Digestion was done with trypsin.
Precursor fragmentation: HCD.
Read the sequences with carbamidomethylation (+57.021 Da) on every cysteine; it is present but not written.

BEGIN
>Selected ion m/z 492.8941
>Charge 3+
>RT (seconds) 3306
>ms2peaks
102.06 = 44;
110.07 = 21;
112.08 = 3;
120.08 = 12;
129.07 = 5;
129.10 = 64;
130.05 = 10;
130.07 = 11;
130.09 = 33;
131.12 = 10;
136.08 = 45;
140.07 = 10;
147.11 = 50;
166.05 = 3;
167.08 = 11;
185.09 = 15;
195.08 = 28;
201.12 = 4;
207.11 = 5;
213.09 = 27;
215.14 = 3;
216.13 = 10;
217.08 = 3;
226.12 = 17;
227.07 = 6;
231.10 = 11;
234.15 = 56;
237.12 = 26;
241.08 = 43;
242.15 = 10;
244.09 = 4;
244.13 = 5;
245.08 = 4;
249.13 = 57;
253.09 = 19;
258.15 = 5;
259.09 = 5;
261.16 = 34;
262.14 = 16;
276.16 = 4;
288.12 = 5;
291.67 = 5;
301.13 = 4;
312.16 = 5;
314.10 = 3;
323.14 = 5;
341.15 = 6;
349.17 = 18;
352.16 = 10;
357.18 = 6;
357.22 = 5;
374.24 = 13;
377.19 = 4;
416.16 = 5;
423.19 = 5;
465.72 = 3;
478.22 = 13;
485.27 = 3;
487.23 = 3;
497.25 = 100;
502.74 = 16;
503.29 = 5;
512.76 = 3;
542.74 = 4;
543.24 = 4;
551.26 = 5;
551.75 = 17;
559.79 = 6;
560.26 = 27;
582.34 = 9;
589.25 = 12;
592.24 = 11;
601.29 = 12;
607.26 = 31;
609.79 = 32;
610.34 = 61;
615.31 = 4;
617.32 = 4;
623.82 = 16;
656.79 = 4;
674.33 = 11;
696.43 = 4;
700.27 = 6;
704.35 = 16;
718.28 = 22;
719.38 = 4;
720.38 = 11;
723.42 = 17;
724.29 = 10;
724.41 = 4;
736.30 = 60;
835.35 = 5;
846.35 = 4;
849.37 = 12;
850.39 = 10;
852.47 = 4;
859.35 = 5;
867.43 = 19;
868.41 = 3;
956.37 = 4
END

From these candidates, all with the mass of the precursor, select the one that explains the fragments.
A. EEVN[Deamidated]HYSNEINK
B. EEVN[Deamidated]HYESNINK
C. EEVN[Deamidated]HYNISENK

Which one? A, EEVN[Deamidated]HYSNEINK. Matches among the b and y ions: 11 for A, 9 for B and 8 for C.

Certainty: 0.99
Peak annotations: {"a1": 102.06, "immonium H": 110.07, "y1-H2O": 129.10, "y1-NH3": 130.09, "immonium Y": 136.08, "y1": 147.11, "a2": 231.10, "b2-H2O": 241.08, "y2-NH3": 244.13, "b2": 259.09, "y2": 261.16, "int VN[Deamidated]H": 352.16, "int NEI": 357.18, "y3-NH3": 357.22, "y3": 374.24, "int N[Deamidated]HY": 416.16, "y4-H2O": 485.27, "y8 2+": 502.74, "y4": 503.29, "y9-H2O 2+": 551.26, "y9-NH3 2+": 551.75, "y9 2+": 560.26, "b5-H2O": 592.24, "y10-NH3 2+": 601.29, "y10 2+": 609.79, "y5": 617.32, "y6": 704.35, "y7-NH3": 850.39, "y7": 867.43, "b8-H2O": 956.37}